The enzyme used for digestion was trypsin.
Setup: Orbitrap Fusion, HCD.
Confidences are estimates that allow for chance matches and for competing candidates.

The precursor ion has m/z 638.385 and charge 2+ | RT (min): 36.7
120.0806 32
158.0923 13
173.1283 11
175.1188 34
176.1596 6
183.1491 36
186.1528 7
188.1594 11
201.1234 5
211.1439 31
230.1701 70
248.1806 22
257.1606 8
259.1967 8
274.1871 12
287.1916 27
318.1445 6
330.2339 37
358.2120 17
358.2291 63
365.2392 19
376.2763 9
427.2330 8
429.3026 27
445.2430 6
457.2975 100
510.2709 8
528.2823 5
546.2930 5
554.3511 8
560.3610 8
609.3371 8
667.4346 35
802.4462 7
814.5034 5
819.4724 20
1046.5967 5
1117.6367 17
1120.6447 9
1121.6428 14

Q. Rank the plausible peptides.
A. (tmt)-GAVPLFSTVR (0.99)

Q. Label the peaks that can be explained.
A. 120.0806 is imm. F, 158.0923 is y1-NH3, 173.1283 is int TV-CO, 175.1188 is y1, 183.1491 is int PL-CO, 201.1234 is int TV, 211.1439 is int PL, 230.1701 is tag ion, 257.1606 is y2-NH3, 259.1967 is a1, 274.1871 is y2, 287.1916 is b1, 330.2339 is a2, 358.2120 is y3-NH3, 358.2291 is b2, 429.3026 is a3, 445.2430 is y4-NH3, 457.2975 is b3, 546.2930 is int PLFST, 554.3511 is b4, 609.3371 is y5, 667.4346 is b5, 802.4462 is y7-NH3, 814.5034 is b6, 819.4724 is y7

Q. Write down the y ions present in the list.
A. y1, y2, y5 and y7.